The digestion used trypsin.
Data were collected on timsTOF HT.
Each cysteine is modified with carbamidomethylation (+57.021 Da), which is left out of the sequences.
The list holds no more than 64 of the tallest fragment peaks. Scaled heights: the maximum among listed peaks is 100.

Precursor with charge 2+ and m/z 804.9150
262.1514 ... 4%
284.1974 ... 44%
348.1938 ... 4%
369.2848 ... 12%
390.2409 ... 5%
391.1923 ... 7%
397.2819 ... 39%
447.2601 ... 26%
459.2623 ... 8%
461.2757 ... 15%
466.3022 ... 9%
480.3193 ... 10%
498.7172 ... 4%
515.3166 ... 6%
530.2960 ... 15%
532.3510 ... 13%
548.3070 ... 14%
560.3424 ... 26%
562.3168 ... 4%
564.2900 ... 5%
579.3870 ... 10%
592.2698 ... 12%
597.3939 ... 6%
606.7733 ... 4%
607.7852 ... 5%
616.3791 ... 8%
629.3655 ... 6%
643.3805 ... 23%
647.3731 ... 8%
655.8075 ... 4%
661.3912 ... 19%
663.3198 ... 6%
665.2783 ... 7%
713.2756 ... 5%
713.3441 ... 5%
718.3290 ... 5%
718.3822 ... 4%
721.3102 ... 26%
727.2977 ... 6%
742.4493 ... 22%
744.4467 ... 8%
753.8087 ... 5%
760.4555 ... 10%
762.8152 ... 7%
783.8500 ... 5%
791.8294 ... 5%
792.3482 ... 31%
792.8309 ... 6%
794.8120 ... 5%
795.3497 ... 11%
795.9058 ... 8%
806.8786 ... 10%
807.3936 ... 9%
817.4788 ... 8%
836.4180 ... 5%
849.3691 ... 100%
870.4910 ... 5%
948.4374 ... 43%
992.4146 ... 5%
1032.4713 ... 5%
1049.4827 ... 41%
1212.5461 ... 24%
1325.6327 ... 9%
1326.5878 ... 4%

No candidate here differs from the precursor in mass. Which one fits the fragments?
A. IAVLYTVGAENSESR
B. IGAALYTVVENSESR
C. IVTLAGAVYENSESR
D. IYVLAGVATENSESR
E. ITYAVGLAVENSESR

A - IAVLYTVGAENSESR.

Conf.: 99%
Marked peaks: 262.1514 (y2), 284.1974 (b3), 369.2848 (a4), 391.1923 (y3), 397.2819 (b4), 447.2601 (internal-AVLY), 532.3510 (a5), 560.3424 (b5), 592.2698 (y5), 606.7733 (y11++), 643.3805 (b6-H2O), 661.3912 (b6), 663.3198 (y12++), 721.3102 (y6), 742.4493 (b7-H2O), 760.4555 (b7), 792.3482 (y7), 795.9058 (precursor-H2O++), 817.4788 (b8), 849.3691 (y8), 948.4374 (y9), 1032.4713 (y10-NH3), 1049.4827 (y10), 1212.5461 (y11), 1325.6327 (y12)